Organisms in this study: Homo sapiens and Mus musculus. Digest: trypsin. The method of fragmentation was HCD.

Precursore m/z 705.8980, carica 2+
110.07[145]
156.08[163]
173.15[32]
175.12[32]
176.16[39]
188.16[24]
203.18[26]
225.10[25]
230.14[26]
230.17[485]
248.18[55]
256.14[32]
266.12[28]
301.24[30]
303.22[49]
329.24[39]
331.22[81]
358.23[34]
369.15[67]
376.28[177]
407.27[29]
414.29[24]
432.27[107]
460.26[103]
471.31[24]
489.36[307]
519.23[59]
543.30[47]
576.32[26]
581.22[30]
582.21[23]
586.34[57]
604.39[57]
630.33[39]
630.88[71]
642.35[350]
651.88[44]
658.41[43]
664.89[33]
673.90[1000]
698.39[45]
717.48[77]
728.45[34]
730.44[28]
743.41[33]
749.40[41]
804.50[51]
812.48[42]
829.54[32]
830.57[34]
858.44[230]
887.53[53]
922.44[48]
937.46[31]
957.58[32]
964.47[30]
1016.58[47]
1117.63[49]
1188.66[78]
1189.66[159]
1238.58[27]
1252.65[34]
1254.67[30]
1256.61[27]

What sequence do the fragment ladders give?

Precursor: m/z 705.8980; charge: 2+; neutral mass: 1409.781 Da.

In the y series, reading runs from the C-terminus and begins at water plus a proton (19.018):
y1 376.28: +357.26 = K(+229.16)
y2 489.36: +113.08 = L/I
y3 604.39: +115.03 = D
y4 717.48: +113.09 = L/I
y5 804.50: +87.02 = S
Delta (MH+ - last y): 606.29 = a gap (residues unknown)

Take a proton (1.007) as the start and read the b series from the N-terminus:
b1 331.22: +330.21 = T with the terminal +229.16
b2 460.26: +129.04 = E
b ion 922.44: +462.18 = a gap (residues unknown)
What remains between the final b ion and the whole peptide (MH+, less water)? 470.34 = a gap that may be K(+229.16) + L/I (this step gives no order)

Given the precursor mass, the b ion at 460.26 and the y ion at 804.50 break bonds that are 147.04 apart: M(+15.99)

The match is the peptide [TMT6plex]-TEM[Oxidation]SLDLK[TMT6plex]. Its calculated mass is 1409.784 Da. These steps cannot tell L from I.

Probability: 99%
What each peak is: 376.28 [y1] | 489.36 [y2] | 604.39 [y3] | 717.48 [y4] | 804.50 [y5] | 331.22 [b1] | 460.26 [b2] | 922.44 [b6] | 1016.58 [y7-CH4SO] | 543.30 [b3-CH4SO] | 630.33 [b4-CH4SO] | 743.41 [b5-CH4SO] | 858.44 [b6-CH4SO] | 303.22 [a1] | 432.27 [a2] | 673.90 [precursor-CH4SO^2+] | 230.17 [cleaved tag]